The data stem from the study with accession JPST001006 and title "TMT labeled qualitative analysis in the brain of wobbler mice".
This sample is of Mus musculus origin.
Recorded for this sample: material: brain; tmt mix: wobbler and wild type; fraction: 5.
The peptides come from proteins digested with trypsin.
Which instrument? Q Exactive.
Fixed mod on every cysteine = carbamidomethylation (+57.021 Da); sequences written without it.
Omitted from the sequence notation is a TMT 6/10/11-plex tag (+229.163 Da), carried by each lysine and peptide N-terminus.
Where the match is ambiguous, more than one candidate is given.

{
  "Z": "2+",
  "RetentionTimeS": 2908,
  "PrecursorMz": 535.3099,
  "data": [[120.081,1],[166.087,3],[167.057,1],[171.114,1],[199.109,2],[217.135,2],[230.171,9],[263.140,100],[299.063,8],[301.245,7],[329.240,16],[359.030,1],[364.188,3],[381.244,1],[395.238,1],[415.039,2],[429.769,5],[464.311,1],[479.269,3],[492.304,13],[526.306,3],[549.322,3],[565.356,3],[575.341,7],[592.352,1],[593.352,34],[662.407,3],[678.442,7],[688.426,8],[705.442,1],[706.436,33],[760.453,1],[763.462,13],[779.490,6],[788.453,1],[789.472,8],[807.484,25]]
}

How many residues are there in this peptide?
It has 7 residues.

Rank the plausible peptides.
VYTLTPF (0.99)

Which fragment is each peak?
120.081 → immonium F
166.087 → y1
171.114 → TP-CO internal
199.109 → TP internal
230.171 → whole tag
263.140 → y2
301.245 → a1
329.240 → b1
364.188 → y3
464.311 → a2
492.304 → b2
526.306 → precursor-H2O++
565.356 → a3
575.341 → b3-H2O
593.352 → b3
678.442 → a4
688.426 → b4-H2O
706.436 → b4
779.490 → a5
789.472 → b5-H2O
807.484 → b5

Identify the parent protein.
Beta-arrestin-1 (Arrb1, Q8BWG8), residues 271 to 277.

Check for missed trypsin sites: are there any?
No missed sites.

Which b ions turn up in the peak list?
b1, b2, b3, b4 and b5.

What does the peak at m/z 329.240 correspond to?
Ion b1 is the peak at m/z 329.240: the first residue (V), charge 1+.